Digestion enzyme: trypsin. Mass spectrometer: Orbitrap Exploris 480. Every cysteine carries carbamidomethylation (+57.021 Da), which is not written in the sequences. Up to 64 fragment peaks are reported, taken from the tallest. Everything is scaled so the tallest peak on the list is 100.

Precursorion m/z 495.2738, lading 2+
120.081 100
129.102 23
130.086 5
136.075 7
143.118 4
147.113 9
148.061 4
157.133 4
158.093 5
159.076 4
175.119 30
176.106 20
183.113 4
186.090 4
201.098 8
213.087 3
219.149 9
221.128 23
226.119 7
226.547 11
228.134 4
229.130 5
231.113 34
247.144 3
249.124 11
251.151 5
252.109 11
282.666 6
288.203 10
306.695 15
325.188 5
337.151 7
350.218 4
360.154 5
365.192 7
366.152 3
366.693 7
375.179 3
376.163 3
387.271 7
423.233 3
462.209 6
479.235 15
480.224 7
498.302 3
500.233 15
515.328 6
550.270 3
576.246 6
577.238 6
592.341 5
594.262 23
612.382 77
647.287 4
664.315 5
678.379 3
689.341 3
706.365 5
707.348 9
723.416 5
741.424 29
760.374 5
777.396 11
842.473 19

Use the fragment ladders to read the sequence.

From precursor m/z 495.2738 and charge 2+, the neutral mass comes to 988.533 Da.

Reading from the C-terminal end, the y series starts at water plus a proton (19.018):
y1 175.119: +156.101 = R
y2 288.203: +113.084 = L/I
y3 387.271: +99.068 = V
y4 515.328: +128.057 = Q
y5 612.382: +97.054 = P
y6 741.424: +129.042 = E
y7 842.473: +101.049 = T
Interval from the last y ion to the full peptide (MH+): 147.07 = F

The match is FTEPQVIR (calculated mass 988.534 Da). These steps cannot tell L from I.

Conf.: 0.99
Peak identities:
imm. F	120.081
y1-NH3+	158.093
y1+	175.119
a2+	221.128
internal PQ	226.119
internal QV	228.134
b2-H2O+	231.113
b2+	249.124
y2+	288.203
y5++	306.695
internal PQV	325.188
b3-H2O+	360.154
y3+	387.271
y4-NH3+	498.302
y4+	515.328
y5+	612.382
y6-H2O+	723.416
y6+	741.424
y7+	842.473